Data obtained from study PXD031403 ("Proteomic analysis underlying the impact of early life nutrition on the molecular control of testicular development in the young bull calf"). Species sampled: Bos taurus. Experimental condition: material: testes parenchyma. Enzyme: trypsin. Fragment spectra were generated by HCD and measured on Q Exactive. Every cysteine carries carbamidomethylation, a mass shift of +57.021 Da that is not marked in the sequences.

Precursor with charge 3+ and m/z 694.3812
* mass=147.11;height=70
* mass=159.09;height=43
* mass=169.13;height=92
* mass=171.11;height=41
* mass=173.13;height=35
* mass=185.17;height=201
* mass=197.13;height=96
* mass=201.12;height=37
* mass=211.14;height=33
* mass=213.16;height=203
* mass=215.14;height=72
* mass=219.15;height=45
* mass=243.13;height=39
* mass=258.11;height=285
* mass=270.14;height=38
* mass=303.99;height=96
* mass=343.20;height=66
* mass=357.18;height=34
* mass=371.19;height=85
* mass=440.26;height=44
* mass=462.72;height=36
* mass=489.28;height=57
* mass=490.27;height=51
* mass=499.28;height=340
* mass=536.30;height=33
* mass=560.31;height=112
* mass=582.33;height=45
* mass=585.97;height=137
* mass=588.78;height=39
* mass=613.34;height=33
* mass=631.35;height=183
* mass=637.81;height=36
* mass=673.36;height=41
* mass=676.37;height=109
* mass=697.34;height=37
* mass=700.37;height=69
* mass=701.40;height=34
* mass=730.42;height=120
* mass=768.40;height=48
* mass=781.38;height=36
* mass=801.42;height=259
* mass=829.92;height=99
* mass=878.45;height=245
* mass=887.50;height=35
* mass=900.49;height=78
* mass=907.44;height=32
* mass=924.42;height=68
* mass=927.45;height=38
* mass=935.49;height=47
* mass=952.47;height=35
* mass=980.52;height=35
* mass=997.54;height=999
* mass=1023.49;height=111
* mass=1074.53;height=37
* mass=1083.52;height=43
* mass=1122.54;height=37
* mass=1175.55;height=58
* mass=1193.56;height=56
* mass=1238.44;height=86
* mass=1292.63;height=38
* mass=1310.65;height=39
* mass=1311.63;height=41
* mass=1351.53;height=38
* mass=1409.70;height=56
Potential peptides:
1) VLLPPEVLHWEADAAPAPR, 90%
Mods: none | Chemical formula: C97H149N25O26 | Mass error: +5.4 ppm | Share of listed intensity explained: 19% | Species: Bos taurus | Neutral mass: 2080.122 Da | Residues the ladder does not order: V1-L2, E6-H9, W10-E11, A12-D13, P16-R19
What each peak is: [(159.09, "W immonium"), (185.17, "a2"), (213.16, "b2"), (440.26, "y4"), (582.33, "y6"), (585.97, "y16^3"), (768.40, "y8"), (781.38, "y14^2"), (829.92, "y15^2"), (878.45, "y16^2"), (1083.52, "y10")]
Likely co-fragmented peptide: GAEIVADTFRDFAVSTVPVTSTSHLR, 4+, precursor 694.86. Ions: b3 258.11, b4 371.19, y5 613.34, y6 700.37, y7 801.42, y8 900.49, y9 997.54